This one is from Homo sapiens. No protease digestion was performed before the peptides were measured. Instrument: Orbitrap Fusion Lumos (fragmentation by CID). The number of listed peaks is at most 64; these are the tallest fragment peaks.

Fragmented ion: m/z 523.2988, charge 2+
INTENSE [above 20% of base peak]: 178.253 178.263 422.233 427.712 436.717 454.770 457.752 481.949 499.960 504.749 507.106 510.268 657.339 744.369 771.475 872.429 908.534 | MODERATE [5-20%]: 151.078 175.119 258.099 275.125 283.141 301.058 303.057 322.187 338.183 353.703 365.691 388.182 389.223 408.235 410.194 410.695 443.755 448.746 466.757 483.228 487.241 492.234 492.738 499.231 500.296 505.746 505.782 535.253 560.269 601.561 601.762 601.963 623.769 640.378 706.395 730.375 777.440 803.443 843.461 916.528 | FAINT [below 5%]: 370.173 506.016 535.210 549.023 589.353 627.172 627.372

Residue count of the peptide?
Length: 9 residues.

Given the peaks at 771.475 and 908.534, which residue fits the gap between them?
That is a gap of 137.059, so it matches histidine (H) (residue mass 137.059).

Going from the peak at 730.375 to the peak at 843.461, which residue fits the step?
The two peaks differ by 113.086; this matches leucine or isoleucine (L/I), residue mass 113.084.

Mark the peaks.
b8^2+ at 457.75 | y8^2+ at 454.77 | b7^2+ at 422.23 | y7 at 771.48 | y8 at 908.53 | b2 at 275.13 | b8-H2O^2+ at 448.75 | b6^2+ at 365.69 | b7 at 843.46 | b6 at 730.38 | b4 at 560.27

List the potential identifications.
HHREGLLAI, 0.99
Likely interfering peptide: ATQSFSTFR, 2+, precursor 522.76. Ions: y1 at 175.12 | y2 at 322.19 | b4 at 388.18 | y4 at 510.27 | b5 at 535.25 | y5 at 657.34 | y6 at 744.37 | y7 at 872.43